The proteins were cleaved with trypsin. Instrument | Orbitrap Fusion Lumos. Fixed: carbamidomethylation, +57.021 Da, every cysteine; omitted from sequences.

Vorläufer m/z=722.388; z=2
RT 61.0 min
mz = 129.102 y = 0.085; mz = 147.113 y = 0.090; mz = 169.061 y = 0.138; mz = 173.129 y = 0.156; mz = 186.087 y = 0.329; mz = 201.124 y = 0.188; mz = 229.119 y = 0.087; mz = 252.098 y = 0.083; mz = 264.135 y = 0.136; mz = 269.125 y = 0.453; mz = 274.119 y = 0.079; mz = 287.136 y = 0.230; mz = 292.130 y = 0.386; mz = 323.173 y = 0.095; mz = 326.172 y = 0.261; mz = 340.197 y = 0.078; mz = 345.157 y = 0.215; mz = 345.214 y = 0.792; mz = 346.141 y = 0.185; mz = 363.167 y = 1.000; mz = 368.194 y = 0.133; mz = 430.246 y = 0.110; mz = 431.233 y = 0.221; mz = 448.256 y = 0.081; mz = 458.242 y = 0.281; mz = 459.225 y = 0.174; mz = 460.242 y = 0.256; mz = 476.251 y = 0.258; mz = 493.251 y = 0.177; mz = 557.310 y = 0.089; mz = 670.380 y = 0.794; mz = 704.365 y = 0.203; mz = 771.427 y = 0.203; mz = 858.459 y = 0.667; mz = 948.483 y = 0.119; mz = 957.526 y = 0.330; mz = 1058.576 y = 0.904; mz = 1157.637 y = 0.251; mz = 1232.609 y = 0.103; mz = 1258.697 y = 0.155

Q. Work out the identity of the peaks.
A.
147.113	y1
345.214	y3
460.242	y4
670.380	y6
771.427	y7
858.459	y8
957.526	y9
1058.576	y10
1157.637	y11
1258.697	y12
186.087	b2
287.136	b3
129.102	y1-H2O
169.061	b2-NH3
269.125	b3-H2O
368.194	b4-H2O
173.129	int TV-CO
201.124	int TV
229.119	int ID
326.172	int PID

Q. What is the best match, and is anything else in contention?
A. GQTVTVSTPIDPTK
Confidence: 0.99

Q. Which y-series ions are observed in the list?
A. y1, y3, y4, y6, y7, y8, y9, y10, y11 and y12.

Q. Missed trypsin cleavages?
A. It has none.

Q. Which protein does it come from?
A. Carbonic anhydrase (g.38645, A0A1B6EM51, Cuerna arida), residues 170 to 183; the same sequence is also encoded elsewhere (other genes: 1).